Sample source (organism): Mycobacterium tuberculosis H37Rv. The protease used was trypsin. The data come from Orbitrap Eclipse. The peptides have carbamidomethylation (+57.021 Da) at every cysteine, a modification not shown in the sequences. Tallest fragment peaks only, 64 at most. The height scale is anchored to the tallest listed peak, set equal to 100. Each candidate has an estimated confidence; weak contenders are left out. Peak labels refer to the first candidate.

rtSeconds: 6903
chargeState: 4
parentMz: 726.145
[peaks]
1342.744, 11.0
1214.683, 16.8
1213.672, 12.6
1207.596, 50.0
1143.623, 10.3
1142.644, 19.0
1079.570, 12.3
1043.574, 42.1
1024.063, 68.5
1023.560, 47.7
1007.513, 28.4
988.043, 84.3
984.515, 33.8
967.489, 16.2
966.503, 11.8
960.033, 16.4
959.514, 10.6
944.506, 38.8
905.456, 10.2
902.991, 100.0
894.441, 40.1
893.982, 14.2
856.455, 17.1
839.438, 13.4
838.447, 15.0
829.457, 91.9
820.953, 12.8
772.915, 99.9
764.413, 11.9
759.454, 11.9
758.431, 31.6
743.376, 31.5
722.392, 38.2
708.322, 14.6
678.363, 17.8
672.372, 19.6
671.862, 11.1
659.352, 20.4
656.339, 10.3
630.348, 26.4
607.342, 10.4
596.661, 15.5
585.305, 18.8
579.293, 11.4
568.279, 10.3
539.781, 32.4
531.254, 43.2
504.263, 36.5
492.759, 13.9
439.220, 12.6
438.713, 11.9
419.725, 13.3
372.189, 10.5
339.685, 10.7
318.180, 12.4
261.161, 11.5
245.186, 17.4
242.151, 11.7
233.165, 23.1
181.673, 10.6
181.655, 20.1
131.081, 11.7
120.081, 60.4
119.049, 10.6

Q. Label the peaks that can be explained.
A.
y5 630.348
y8 944.506
y9 1043.574
y10 1142.644
y11 1213.672
y11++ 607.342
y12++ 671.862
y13++ 722.392
y14++ 772.915
y15++ 829.457
y16++ 902.991
y18++ 988.043
y19++ 1023.560
b6 585.305
b7 656.339
b8 743.376
b9 856.455
b11 984.515
y15-NH3++ 820.953
y16-H2O++ 893.982
b6-NH3 568.279
b9-H2O 838.447
b9-NH3 839.438
b11-H2O 966.503
b11-NH3 967.489
a2 131.081
internal LF-CO 233.165
internal LQ 242.151
internal LF 261.161
internal GLF 318.180
imm. F 120.081
y19++ iso1 1024.063
y11 iso1 1214.683

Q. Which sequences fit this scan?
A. {"SALQNAASIAGLFLTTEAVVADKPEKEK": "near certain, 99%"}
Another precursor seems to contribute: HGADVVVTDLAELL (2+), giving y2 245.186, b6 579.293, b7 678.363, b10 1007.513, b12 1207.596